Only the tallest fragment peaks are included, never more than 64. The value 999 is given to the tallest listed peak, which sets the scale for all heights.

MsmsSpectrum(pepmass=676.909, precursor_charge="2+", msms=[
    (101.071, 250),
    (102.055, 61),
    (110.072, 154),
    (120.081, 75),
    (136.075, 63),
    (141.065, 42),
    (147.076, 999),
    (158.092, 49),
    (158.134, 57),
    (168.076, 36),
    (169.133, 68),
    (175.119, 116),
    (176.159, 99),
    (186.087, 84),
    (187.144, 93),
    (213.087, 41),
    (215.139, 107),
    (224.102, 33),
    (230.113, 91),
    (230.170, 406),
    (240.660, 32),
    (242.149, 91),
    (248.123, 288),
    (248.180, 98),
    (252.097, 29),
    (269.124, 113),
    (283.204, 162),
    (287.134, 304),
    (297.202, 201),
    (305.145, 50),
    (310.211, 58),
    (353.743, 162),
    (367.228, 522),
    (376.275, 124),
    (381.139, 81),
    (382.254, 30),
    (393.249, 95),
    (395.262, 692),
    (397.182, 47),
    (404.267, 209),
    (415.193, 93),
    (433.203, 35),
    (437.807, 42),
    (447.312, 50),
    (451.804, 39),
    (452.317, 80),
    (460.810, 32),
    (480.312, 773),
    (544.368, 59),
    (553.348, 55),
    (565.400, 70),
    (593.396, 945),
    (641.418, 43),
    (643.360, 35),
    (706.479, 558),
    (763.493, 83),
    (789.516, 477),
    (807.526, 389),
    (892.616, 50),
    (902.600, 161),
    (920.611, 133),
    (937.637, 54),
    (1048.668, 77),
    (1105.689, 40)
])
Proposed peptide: [TMT6plex]-HIIITLQGTQ, confident, 99%
Mods: a TMT 6/10/11-plex tag on the N-terminus; Calculated mass: 1351.8026 Da; Share of listed intensity explained: 79%; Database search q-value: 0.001; Species: Nematostella vectensis; Observed mass: 1351.803 Da; Residues the ladder does not order: none
Annotated peaks:
101.071 → Q immonium
110.072 → H immonium
147.076 → y1
158.092 → internal QG-CO
186.087 → internal QG
187.144 → internal IT-CO
215.139 → internal IT
230.113 → y2-H2O
230.170 → intact tag
242.149 → internal LQ
248.123 → y2
287.134 → y3-H2O
305.145 → y3
367.228 → b1
395.262 → b5-H2O++
404.267 → b5++
415.193 → y4-H2O
433.203 → y4
451.804 → b6-H2O++
452.317 → a2
460.810 → b6++
480.312 → b2
553.348 → b8++
565.400 → a3
593.396 → b3
706.479 → b4
789.516 → b5-H2O
807.526 → b5
892.616 → a6
902.600 → b6-H2O
920.611 → b6
1048.668 → b7
1105.689 → b8

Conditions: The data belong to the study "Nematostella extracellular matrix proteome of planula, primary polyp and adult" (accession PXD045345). The biological material was derived from Nematostella vectensis. Enzyme: trypsin. The measurements were made on Q Exactive.